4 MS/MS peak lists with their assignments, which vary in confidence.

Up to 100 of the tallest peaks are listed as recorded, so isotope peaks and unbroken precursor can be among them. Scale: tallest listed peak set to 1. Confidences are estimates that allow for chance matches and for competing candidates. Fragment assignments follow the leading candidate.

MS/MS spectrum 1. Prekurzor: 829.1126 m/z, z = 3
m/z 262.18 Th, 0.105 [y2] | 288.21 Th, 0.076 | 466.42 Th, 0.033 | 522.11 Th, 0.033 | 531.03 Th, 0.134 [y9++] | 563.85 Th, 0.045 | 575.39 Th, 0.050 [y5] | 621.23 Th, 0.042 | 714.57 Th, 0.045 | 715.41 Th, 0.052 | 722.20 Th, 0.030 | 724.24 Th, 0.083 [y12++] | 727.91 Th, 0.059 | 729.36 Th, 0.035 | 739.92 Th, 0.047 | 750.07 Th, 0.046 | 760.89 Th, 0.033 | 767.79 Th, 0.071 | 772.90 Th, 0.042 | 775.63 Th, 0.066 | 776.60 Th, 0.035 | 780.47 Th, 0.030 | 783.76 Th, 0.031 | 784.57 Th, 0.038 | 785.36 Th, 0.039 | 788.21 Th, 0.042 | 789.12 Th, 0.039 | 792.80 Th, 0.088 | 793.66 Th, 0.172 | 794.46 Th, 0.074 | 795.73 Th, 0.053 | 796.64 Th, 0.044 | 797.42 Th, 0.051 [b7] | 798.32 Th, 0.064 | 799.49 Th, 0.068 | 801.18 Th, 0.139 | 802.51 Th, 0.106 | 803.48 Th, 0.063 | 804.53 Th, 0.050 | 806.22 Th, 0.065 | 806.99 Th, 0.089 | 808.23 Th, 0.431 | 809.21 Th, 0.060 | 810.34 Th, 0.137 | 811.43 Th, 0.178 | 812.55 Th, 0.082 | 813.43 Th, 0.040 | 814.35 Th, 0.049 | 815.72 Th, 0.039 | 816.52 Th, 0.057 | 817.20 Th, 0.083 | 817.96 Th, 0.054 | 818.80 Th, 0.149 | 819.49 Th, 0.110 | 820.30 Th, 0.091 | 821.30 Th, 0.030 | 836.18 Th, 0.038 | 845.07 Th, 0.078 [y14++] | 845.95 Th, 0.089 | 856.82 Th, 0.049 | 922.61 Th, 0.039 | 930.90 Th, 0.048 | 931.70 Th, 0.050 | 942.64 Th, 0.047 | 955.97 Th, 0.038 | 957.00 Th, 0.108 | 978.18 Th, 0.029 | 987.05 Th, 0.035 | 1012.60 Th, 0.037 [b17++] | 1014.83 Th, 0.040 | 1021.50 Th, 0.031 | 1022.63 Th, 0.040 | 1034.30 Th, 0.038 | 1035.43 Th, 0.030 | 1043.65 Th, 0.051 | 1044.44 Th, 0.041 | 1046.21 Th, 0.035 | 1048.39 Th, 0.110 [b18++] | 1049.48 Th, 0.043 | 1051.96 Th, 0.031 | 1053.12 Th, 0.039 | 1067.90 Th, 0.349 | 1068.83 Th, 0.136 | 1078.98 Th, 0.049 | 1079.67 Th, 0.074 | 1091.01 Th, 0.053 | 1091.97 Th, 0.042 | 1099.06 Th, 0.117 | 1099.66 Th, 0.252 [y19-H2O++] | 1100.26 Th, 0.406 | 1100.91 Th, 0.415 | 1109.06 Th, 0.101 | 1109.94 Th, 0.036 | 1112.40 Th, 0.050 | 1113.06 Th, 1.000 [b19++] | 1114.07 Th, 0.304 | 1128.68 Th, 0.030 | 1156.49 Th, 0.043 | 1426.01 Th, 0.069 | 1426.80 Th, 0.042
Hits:
- [Carbamidomethyl]-LVIIEGDLERTEERAELAESR (confidence 60%)

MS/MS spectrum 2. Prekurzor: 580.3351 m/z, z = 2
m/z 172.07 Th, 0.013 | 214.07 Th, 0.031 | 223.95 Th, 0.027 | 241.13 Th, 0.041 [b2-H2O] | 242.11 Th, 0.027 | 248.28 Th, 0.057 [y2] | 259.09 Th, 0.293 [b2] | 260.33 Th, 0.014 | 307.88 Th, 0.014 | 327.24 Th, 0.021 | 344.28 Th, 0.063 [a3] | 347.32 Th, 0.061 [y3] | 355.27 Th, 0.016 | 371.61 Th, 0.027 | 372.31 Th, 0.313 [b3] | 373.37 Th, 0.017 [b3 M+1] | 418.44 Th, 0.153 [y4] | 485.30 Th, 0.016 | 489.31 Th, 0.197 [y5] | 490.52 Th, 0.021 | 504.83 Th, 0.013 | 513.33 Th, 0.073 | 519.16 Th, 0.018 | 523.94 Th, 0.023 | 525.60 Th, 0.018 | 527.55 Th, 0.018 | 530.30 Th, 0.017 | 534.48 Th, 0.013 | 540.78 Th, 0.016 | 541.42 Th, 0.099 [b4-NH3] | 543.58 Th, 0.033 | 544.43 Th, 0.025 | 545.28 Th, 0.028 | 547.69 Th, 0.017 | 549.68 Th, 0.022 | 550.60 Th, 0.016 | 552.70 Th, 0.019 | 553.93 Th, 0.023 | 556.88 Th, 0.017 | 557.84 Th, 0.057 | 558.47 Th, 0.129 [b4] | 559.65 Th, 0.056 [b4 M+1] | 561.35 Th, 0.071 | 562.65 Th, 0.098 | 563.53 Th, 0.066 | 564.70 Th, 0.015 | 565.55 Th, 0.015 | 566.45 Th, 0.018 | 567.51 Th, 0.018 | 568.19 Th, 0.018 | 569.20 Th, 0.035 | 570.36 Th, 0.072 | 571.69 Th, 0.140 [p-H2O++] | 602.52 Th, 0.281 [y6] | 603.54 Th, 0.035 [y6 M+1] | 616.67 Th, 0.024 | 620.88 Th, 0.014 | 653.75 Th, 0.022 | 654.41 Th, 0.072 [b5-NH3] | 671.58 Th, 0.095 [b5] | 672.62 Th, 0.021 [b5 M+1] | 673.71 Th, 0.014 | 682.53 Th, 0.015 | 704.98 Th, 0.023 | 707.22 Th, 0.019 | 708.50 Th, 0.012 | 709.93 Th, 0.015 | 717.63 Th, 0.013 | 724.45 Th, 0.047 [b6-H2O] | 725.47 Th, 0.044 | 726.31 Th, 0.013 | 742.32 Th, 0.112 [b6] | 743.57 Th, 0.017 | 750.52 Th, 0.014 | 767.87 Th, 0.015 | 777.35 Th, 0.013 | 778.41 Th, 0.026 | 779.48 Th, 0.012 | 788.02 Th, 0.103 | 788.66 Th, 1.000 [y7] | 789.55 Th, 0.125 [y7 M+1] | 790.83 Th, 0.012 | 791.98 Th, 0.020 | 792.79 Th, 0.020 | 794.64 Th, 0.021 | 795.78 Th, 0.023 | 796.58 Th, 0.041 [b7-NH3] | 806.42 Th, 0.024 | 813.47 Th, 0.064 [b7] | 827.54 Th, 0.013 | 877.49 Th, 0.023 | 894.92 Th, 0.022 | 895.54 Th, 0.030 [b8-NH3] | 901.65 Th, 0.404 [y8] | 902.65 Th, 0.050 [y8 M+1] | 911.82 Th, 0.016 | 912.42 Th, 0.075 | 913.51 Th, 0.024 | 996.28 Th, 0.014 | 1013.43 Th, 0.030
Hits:
- [Carbamidomethyl]-SNIWLAAVTK (confidence 55%)

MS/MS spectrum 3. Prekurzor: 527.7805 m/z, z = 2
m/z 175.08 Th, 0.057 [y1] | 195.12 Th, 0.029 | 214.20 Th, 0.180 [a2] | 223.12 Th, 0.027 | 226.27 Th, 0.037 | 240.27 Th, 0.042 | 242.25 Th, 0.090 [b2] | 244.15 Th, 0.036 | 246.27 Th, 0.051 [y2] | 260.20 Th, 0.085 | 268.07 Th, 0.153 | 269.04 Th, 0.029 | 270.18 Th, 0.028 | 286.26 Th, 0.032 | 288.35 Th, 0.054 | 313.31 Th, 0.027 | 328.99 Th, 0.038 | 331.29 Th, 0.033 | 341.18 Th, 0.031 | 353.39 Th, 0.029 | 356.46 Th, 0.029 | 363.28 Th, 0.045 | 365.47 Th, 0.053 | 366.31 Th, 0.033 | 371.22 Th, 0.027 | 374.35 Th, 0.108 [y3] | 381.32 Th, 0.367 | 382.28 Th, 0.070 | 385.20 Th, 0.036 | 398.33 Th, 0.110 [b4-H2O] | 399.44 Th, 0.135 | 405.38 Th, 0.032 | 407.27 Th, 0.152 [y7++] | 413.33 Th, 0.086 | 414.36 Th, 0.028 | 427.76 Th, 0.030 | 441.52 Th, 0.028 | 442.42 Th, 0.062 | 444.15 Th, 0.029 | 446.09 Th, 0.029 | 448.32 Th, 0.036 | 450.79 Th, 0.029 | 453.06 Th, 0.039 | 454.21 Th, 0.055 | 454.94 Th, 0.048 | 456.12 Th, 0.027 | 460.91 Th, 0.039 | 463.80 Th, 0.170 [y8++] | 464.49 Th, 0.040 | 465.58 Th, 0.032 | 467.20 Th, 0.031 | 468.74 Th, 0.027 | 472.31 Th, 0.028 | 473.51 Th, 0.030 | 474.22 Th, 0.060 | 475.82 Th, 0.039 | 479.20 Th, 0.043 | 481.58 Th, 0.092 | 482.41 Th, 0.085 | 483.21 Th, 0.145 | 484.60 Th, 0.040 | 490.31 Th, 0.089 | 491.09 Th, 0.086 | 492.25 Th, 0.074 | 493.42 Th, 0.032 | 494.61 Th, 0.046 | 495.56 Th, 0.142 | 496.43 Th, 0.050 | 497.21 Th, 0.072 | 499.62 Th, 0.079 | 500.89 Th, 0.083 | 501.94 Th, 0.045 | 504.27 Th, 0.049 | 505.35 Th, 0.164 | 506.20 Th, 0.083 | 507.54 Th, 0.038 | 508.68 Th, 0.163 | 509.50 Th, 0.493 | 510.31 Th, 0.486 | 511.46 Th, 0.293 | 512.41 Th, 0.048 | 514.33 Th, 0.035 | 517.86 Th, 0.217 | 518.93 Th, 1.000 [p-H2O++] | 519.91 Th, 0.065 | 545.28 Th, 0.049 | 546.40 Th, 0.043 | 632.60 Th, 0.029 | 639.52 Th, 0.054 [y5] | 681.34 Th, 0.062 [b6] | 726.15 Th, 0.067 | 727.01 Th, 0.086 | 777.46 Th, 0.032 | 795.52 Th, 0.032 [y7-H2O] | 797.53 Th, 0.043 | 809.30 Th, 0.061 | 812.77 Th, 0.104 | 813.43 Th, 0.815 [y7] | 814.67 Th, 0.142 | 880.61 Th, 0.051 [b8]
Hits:
- [Carbamidomethyl]-ALSSQHQAR (confidence 55%)

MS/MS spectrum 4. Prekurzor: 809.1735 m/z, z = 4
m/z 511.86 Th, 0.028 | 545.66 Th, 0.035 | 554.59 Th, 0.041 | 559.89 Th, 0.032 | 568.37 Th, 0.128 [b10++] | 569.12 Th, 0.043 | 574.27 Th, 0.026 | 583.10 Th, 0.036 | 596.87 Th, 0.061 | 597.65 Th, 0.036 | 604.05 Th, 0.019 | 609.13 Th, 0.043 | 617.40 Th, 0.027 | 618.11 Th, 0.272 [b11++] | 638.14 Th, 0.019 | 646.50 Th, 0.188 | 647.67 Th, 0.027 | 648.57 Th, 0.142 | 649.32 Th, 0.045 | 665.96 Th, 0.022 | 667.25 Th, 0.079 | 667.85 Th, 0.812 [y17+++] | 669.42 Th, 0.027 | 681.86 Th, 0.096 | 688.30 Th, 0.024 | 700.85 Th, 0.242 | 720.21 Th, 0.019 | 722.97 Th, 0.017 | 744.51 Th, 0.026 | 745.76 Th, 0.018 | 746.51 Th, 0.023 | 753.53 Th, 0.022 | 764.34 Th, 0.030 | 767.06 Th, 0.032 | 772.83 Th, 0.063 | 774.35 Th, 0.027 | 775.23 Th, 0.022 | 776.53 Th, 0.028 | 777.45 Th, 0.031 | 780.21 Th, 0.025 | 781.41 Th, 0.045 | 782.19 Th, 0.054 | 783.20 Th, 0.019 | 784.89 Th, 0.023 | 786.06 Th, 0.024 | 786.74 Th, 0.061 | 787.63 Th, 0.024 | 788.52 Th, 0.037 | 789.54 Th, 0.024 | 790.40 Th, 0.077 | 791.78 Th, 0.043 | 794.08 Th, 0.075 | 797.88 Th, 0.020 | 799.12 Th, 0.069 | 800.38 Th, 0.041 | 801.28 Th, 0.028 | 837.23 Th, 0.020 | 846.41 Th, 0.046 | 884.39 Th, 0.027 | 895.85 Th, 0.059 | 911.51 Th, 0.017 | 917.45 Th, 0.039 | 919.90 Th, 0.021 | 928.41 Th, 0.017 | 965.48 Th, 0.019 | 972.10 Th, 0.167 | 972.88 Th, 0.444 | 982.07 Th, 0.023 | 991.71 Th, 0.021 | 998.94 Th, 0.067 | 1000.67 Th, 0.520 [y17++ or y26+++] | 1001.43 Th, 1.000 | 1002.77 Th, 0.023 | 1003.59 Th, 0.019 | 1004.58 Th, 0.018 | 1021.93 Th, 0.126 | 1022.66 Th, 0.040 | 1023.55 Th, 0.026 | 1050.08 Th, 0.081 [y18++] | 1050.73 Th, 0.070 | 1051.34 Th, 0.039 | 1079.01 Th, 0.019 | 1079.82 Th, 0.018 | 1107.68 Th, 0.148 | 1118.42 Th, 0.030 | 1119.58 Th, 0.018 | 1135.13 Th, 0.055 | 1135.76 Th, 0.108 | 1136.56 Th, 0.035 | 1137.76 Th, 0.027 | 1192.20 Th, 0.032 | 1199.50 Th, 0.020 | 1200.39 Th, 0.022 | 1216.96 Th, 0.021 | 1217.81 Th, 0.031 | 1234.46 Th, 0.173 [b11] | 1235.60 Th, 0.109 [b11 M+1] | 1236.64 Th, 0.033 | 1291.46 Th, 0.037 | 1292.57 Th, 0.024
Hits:
- YASIC[Carbamidomethyl]QQNGIVPIVEPEILPDGDH[Carbamidomethyl]DLKR (confidence 20%)
- YASIC[Carbamidomethyl]QQNGIVPIVEPE[Carbamidomethyl]ILPDGDHDLKR (confidence 10%)
These differ only in where the modification sits.

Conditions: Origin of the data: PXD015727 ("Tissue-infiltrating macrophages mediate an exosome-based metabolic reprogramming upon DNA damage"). The material is from Mus musculus. Enzyme used for proteolysis: trypsin. Note that the instrument was LTQ Orbitrap. Fragment m/z values are accurate only to about 0.5.